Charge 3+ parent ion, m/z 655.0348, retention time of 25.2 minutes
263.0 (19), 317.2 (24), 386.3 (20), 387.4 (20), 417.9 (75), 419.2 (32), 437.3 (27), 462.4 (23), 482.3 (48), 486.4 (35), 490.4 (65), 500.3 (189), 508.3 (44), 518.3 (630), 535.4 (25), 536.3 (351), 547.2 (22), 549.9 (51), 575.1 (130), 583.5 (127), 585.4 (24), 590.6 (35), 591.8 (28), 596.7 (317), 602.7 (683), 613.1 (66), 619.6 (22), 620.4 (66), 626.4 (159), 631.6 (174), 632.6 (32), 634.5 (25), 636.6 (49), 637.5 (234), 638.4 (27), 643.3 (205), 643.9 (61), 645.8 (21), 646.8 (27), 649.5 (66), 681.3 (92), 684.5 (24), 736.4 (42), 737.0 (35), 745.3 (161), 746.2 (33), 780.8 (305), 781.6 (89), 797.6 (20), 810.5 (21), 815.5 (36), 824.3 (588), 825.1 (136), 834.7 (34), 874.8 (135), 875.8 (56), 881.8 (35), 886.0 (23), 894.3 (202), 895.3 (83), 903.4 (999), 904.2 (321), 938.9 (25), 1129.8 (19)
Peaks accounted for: 486.4 y4 | 834.7 y7 | 575.1 y10 2+ | 631.6 y11 2+ | 681.3 y12 2+ | 745.3 y13 2+ | 780.8 y14 2+ | 824.3 y15 2+ | 874.8 y16 2+ | 583.5 y16 3+ | 903.4 y17 2+ | 602.7 y17 3+ | 626.4 y18 3+ | 317.2 b4
Top candidate: SAGTSAQVLGKEGKYVLVR 99%
Mods: none
Theoretical neutral mass: 1962.0898 Da
Error: -3.7 ppm
Matched intensity: 47%
Bonds covered: 11 of 18
Order not shown by the fragments: G10-E12, G13-Y15, V16-R19

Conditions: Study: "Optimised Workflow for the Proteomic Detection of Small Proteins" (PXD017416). The specimen is from Bacillus subtilis subsp. subtilis str. 168. Sample conditions: strain: 168 trp+; material: cells (intracellular proteins); extract: Arg-C digest; method: LTQ Orbitrap Elite, CID. How were the ions fragmented? By CID. Fragment tolerance: 0.5 m/z.